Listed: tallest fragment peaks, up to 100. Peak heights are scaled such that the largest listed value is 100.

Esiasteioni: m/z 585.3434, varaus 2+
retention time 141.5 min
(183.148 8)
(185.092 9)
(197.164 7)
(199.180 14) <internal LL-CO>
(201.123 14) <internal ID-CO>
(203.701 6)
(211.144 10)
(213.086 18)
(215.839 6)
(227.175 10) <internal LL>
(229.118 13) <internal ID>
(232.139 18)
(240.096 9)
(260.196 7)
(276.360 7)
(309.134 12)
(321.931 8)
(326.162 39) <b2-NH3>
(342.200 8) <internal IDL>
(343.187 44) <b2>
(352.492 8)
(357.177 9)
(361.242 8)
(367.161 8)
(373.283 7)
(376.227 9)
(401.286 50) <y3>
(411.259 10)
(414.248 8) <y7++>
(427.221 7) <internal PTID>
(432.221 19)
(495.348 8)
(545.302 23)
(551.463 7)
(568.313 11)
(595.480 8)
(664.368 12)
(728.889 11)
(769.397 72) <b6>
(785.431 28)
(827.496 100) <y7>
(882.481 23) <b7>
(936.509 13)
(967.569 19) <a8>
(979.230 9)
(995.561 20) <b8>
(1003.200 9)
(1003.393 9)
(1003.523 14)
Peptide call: WRPTIDLLR
Conf.: fairly confident
Other contenders: nothing close
Modifications: none
Molecular formula: C54H88N16O13
Precursor mass error: +0.5 ppm
Source protein: Proline iminopeptidase, putative (CT0177, Q8KFZ3)
Measured neutral mass: 1168.672 Da
Cleavage: one end was not made by the enzyme
Residues the ladder does not order: W1-R2, P3-D6

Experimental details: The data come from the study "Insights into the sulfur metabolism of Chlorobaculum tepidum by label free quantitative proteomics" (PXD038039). Sample species: Chlorobaculum tepidum TLS. Sample details: material: whole cell lysate; time: 40 hours post incubation. The sample was digested using trypsin. Fragment ions were generated by HCD.